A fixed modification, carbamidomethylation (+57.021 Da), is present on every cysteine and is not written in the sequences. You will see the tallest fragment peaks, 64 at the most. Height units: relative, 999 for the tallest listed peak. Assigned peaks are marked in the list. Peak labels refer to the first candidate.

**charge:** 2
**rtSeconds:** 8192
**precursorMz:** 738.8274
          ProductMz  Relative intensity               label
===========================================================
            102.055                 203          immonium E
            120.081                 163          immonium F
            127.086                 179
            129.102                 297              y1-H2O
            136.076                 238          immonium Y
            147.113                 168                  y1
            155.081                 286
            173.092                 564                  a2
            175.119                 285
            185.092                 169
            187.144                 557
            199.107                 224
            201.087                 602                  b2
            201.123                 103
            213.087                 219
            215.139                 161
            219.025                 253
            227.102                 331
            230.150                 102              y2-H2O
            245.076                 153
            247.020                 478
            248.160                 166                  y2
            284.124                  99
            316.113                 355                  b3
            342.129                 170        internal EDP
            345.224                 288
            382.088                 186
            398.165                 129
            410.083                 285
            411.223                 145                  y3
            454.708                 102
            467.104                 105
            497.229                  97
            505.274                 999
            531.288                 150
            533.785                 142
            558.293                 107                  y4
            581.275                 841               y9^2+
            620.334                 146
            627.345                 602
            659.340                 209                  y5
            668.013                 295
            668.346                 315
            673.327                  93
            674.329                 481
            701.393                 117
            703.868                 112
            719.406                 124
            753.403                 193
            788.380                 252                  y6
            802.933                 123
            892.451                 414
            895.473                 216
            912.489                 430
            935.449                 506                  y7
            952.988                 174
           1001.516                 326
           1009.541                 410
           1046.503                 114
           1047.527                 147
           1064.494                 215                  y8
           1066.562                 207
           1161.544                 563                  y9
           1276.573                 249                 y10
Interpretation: AEDPEFETFYTK
Confidence in the match: 0.99
Molecular formula: C68H93N13O24 | Calculated mass: 1475.6456 Da | Precursor error: -3.7 ppm | Share of listed intensity explained: 36% | Bond coverage: 10 of 11 | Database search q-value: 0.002 | Neutral mass: 1475.640 Da | Peptide ends: one end was not made by the enzyme | Order not shown by the fragments: A1-E2

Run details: Proteins were proteolysed with trypsin. Mass spectrometer: Q Exactive. Fragmentation method: HCD.